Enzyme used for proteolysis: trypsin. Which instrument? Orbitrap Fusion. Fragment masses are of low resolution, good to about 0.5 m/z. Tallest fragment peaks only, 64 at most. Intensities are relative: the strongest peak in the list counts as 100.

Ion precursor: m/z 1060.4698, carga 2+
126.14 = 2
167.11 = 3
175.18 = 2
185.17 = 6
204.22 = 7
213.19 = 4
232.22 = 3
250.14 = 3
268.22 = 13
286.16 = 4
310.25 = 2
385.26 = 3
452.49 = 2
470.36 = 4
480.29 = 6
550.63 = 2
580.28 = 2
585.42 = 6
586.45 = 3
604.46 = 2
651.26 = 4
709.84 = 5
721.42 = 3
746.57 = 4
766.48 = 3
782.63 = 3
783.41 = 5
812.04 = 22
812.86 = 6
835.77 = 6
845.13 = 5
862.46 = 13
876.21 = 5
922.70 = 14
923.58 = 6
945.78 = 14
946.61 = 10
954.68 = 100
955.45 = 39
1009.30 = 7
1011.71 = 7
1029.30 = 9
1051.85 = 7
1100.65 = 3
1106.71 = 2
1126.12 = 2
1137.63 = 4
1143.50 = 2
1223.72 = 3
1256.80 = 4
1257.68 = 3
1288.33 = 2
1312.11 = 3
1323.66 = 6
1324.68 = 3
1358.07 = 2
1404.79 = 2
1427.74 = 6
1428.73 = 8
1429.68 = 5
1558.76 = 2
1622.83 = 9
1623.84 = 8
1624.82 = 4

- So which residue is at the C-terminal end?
  Residue: arginine (R).

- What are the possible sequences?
  1. VLPSTPSDWQNEDANSM[+15.9949]GR (near certain, 99%)

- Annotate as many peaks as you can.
  175.18 is y1+, 185.17 is a2+, 213.19 is b2+, 232.22 is y2+, 310.25 is b3+, 470.36 is a5+, 480.29 is b5-H2O+, 580.28 is y5+, 651.26 is y6+, 766.48 is y7+, 812.04 is y14++, 862.46 is y15++, 945.78 is y17-H2O++, 954.68 is y17++, 1137.63 is y10+, 1323.66 is y11+, 1324.68 is y11+ 13C, 1622.83 is y14+, 1623.84 is y14+ 13C

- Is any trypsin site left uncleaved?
  No site was missed.

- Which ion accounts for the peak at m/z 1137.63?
  m/z 1137.63 represents y10+, namely the last 10 residues (QNEDANSMGR), charge 1+.

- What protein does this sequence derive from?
  Conserved oligomeric Golgi complex subunit 2 (COG2, F4JRR1), residues 165 to 183 (shared; other genes: 2).